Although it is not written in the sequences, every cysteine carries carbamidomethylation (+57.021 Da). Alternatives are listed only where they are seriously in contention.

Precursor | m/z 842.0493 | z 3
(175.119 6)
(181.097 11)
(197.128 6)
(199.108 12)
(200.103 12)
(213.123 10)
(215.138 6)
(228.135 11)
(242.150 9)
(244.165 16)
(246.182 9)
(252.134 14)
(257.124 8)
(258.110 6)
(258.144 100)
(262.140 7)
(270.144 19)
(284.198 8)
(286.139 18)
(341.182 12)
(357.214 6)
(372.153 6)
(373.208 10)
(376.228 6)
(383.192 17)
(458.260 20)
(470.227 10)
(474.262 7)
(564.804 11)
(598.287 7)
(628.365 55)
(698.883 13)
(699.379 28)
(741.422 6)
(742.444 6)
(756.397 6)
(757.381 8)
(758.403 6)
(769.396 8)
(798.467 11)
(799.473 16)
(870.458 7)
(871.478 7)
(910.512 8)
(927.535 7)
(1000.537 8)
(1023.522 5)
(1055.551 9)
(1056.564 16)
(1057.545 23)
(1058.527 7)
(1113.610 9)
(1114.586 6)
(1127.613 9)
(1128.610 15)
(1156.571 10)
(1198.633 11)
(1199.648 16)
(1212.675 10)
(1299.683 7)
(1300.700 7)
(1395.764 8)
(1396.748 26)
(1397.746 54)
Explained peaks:
y(2): 262.140
y(4): 458.260
y(10): 1156.571
Matches:
1. LDNAAMTDMNYQVDIDQQPVDK (60%)
Observed mass: 2523.126 Da

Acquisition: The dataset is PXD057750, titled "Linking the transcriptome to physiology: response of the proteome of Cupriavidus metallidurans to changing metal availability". Material from Cupriavidus metallidurans CH34 was analysed. Experimental condition: medium: Tris-buffered mineral salt medium with sodium gluconate. Digestion protease: trypsin. The peptide ions were fragmented by HCD; the mass spectrometer was Orbitrap Exploris 480.